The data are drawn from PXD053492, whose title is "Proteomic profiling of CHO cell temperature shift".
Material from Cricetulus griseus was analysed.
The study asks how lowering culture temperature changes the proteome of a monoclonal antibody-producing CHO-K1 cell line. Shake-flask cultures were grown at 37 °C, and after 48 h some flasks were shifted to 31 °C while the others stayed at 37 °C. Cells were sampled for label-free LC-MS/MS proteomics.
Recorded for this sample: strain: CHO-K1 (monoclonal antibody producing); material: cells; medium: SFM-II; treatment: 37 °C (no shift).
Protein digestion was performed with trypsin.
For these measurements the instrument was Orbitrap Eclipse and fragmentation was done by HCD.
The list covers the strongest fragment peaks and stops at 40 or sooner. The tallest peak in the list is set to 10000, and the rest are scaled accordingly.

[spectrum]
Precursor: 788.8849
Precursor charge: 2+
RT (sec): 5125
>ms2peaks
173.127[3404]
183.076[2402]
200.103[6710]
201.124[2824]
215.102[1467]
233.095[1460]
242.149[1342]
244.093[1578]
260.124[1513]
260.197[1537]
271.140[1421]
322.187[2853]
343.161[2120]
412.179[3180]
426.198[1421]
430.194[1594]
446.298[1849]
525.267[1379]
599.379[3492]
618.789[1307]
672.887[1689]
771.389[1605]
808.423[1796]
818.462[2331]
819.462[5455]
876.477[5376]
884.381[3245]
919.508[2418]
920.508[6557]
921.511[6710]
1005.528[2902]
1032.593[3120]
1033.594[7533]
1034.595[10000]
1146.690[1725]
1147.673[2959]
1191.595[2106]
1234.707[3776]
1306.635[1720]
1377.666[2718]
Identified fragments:
y2 260.20
y5 599.38
y7 819.46
y8 876.48
y9 1005.53
y10 1191.60
y11 1306.64
y12 1377.67
b2 200.10
b3 271.14
b2-NH3 183.08
internal-EGG 244.09
Candidate: AQADWEGGYPEIIK (99%)
Mods: none; Theoretical neutral mass: 1575.7569 Da; Precursor error: -1.1 ppm; Share of listed intensity explained: 31%; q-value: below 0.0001; From protein: tRNA (cytosine(34)-C(5))-methyltransferase (Nsun2, A0A8C2LF44); Protein positions: 28-41; Species: Cricetulus griseus; Neutral mass: 1575.755 Da; Residues the ladder does not order: A1-Q2, G8-Y9, P10-I12, I13-K14